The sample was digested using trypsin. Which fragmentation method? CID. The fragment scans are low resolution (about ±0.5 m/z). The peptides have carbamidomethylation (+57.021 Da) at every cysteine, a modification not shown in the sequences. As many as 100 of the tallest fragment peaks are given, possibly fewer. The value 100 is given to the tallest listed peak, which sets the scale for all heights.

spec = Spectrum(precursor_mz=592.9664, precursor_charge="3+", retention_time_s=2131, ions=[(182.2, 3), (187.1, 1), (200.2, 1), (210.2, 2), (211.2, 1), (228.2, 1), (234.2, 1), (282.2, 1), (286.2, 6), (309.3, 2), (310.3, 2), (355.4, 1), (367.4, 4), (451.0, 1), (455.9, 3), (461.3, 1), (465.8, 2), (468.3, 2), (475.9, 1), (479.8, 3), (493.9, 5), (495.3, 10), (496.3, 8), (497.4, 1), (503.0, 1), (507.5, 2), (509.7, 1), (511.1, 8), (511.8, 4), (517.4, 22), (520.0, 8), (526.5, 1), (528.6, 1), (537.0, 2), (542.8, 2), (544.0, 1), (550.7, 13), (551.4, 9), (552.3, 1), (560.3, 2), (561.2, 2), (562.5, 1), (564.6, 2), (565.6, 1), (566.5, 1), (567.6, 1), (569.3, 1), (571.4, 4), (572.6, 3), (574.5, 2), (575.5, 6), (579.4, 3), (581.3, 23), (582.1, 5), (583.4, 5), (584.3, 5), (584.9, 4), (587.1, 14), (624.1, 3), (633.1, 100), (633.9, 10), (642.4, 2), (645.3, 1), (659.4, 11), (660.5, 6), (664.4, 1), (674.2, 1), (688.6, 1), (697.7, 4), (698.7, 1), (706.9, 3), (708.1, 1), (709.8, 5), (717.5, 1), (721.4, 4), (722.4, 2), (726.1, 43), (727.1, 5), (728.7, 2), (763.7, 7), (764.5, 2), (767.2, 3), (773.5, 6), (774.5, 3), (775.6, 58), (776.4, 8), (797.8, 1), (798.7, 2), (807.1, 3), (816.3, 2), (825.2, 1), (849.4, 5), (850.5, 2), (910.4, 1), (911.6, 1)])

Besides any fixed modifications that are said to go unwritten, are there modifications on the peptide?
Modifications to report: none.

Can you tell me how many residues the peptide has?
The peptide is 16 residues long.

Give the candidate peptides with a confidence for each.
* QVVGEPEQHNPTNISK (prob. 99%)

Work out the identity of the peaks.
m/z 455.9: y8++
m/z 495.3: b5-H2O
m/z 517.4: y14+++
m/z 520.0: y9++
m/z 550.7: b10-H2O++ or y15+++
m/z 587.1: prec-H2O+++
m/z 633.1: y11++
m/z 659.4: y6
m/z 660.5: y6 13C
m/z 726.1: y13++
m/z 773.5: y7
m/z 774.5: y7 13C
m/z 775.6: y14++

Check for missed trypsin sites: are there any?
Missed sites: 0.

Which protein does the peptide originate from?
RING-type domain-containing protein (A0A8W8L5W8), residues 211 to 226.

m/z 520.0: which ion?
The m/z 520.0 peak is y9++, meaning the last 9 residues (QHNPTNISK), charge 2+.